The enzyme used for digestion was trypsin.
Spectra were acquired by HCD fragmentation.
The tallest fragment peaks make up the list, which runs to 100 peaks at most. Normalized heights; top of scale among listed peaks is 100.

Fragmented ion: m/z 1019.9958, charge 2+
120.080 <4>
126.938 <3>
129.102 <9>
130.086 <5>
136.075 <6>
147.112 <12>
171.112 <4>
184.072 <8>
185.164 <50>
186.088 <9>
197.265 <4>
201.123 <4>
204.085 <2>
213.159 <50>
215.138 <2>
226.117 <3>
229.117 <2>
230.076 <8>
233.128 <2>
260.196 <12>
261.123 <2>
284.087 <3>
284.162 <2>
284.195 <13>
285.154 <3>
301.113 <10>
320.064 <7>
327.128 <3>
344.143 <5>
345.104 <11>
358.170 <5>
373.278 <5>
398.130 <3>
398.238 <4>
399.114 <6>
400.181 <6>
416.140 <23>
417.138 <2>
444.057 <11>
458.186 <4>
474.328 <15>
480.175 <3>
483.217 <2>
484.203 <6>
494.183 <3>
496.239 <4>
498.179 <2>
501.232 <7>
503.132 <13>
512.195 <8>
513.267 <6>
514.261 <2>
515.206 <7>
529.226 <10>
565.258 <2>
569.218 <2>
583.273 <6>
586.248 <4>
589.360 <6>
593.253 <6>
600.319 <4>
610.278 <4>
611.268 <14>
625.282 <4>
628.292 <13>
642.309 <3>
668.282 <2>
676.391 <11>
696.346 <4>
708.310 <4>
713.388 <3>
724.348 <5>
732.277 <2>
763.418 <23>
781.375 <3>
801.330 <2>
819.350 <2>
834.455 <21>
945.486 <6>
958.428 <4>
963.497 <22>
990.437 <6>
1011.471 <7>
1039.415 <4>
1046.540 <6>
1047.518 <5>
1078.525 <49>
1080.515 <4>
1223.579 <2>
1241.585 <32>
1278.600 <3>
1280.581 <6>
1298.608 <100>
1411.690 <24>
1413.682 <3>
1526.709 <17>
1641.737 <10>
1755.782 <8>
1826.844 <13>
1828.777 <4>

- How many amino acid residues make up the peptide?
  Number of residues: 19.

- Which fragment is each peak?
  {"y1 +K": 147.112, "y2 +L": 260.196, "y3 +L": 373.278, "y4 +T": 474.328, "y5 +D": 589.360, "y6 +S": 676.391, "y7 +S": 763.418, "y8 +A": 834.455, "y9 +E": 963.497, "y10 +D": 1078.525, "y11 +Y": 1241.585, "y12 +G": 1298.608, "y13 +L": 1411.690, "y14 +D": 1526.709, "y15 +D": 1641.737, "y16 +N": 1755.782, "y17 +A": 1826.844, "b2 +IV": 213.159, "b3 +A": 284.195, "b4 +N": 398.238, "b5 +D": 513.267, "b6 +D": 628.292, "y1-18": 129.102, "y1-17": 130.086, "y9-18": 945.486, "y11-18": 1223.579, "b5-17": 496.239, "b6-18": 610.278, "b6-17": 611.268, "b7-17": 724.348, "b8-17": 781.375, "a2": 185.164, "precursor-17^2": 1011.471, "int VA": 171.112, "int AN": 186.088, "int DL-28": 201.123, "int TL": 215.138, "int DL": 229.117, "int ND": 230.076, "int VAN": 285.154, "int AND": 301.113, "int DDL": 344.143, "int NDD": 345.104, "int VAND": 400.181, "int ANDD": 416.140, "int NDDL": 458.186, "imm Y": 136.075}

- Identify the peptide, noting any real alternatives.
  IVANDDLGYDEASSDTLLK - 99%

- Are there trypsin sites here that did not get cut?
  Zero missed sites.

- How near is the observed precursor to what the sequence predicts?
  The expected m/z is 1019.9944, making the error +1.4 ppm.

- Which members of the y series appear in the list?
  y1, y2, y3, y4, y5, y6, y7, y8, y9, y10, y11, y12, y13, y14, y15, y16 and y17.

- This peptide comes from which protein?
  Spectrin beta chain, non-erythrocytic 1 (SPTBN1, A0A2B4S1Q1), residues 336 to 354.